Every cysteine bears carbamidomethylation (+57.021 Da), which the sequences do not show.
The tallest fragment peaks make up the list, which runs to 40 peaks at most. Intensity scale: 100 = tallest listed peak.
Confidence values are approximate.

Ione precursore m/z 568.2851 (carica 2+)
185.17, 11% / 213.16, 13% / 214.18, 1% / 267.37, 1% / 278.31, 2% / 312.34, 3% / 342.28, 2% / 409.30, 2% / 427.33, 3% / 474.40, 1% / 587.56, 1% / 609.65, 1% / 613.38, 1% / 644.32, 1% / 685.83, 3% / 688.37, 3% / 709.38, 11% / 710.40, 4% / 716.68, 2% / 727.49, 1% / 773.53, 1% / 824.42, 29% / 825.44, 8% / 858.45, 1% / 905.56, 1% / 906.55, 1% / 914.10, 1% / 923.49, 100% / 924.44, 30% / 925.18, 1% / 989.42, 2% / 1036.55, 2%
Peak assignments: {"y5": 709.38, "y6": 824.42, "y7": 923.49, "y8": 1036.55, "b2": 213.16, "b3": 312.34, "b4": 427.33, "b5": 613.38, "b7": 858.45, "b8": 989.42, "a2": 185.17, "y6 M+1": 825.44, "y7 M+1": 924.44}
Proposed sequence: VIVDWNMMK
Confidence: very strong
PTMs: none | Precursor mass error: -0.8 ppm | Intensity explained: 87% | Bond coverage: 7 of 8 | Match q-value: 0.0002 | Neutral mass: 1134.556 Da | Residues whose order the peaks leave open: N6-M7

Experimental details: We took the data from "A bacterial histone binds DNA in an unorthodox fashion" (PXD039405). Enzyme: trypsin. Fragmentation: CID. Fragments were measured at unit resolution, so match them within 0.5 m/z.